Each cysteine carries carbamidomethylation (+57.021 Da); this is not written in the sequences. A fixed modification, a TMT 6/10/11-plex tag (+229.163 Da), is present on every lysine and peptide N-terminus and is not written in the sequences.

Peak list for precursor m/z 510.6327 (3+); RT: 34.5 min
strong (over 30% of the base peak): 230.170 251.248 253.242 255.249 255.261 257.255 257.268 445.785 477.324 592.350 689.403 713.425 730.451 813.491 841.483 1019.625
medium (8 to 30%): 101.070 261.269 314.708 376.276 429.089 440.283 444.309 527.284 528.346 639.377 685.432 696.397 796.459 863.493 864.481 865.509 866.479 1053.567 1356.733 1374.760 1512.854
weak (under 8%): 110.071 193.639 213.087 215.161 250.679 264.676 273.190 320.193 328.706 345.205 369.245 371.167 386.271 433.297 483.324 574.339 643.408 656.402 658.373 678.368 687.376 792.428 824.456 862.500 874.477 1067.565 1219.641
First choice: RAAQGQPDTK
Certainty: 0.99
Modified residues: only the fixed ones
Elemental formula: C59[13C]8H114N18[15N]2O20
Monoisotopic mass: 1528.8727 Da
Share of listed intensity explained: 40%
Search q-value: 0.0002
Neutral mass: 1528.876 Da
Annotated peaks: Q immonium (101.070), b1²⁺ (193.639), tag ion (230.170), b3²⁺ (264.676), b4-NH3²⁺ (320.193), b4²⁺ (328.706), y4²⁺ (345.205), y1 (376.276), b1 (386.271), b2-NH3 (440.283), y2 (477.324), b8²⁺ (527.284), b3 (528.346), y3-H2O (574.339), y3 (592.350), b4-NH3 (639.377), b4 (656.402), a5 (685.432), y4 (689.403), b5-NH3 (696.397), b5 (713.425), a6 (813.491), b6-NH3 (824.456), b6 (841.483), y6 (874.477), b8 (1053.567)

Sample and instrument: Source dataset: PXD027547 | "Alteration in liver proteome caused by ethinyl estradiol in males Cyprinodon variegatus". The biological source of the sample is Cyprinodon variegatus. Sample details: run type: fraction series; material: liver; sex: male; TMT mix: 5 ethinyl estradiol 100 ng/L pools and 5 solvent control (DMSO) pools; time: 7 days exposure. Peptides were produced with trypsin as the protease. Instrument for these spectra: LTQ Orbitrap Elite.